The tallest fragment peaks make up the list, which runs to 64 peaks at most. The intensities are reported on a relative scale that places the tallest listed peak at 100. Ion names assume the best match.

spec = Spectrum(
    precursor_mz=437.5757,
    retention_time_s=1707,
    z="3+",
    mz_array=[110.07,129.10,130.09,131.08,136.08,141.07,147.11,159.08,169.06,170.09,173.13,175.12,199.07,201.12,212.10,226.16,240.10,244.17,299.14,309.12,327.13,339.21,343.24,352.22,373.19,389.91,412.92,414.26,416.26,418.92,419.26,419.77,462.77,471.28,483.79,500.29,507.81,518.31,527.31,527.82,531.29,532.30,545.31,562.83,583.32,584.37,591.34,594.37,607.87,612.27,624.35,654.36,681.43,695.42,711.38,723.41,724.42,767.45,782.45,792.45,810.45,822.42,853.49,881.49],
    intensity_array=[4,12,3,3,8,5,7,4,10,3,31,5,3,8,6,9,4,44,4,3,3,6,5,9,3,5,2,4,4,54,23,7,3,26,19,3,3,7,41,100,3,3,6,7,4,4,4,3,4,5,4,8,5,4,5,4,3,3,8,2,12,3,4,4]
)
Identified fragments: y1 (147.11) | y2 (244.17) | y3 (343.24) | y5 (584.37) | y6 (681.43) | y8++ (483.79) | y9++ (527.31) | y10++ (562.83) | y11++ (591.34) | y1-H2O (129.10) | y1-NH3 (130.09) | y2-H2O (226.16) | y9-H2O++ (518.31) | b2-H2O (169.06) | b3-H2O (240.10) | b4-H2O (327.13) | b8-H2O (822.42) | a2 (159.08) | internal PLQ (339.21) | internal SER (373.19)
Sequence: EGASERPLQVPK [99%]
Elemental formula: C56H95N17O19
Calculated monoisotopic mass: 1309.6990 Da
Precursor mass error: +4.8 ppm
Explained intensity: 32%
Bonds covered: 9 of 11
Source protein: Inositol polyphosphate 5-phosphatase OCRL (OCRL, Q01968)
Location: 725-736
Observed mass: 1309.705 Da

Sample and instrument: The sample material stems from Homo sapiens. The peptide ions were fragmented by HCD.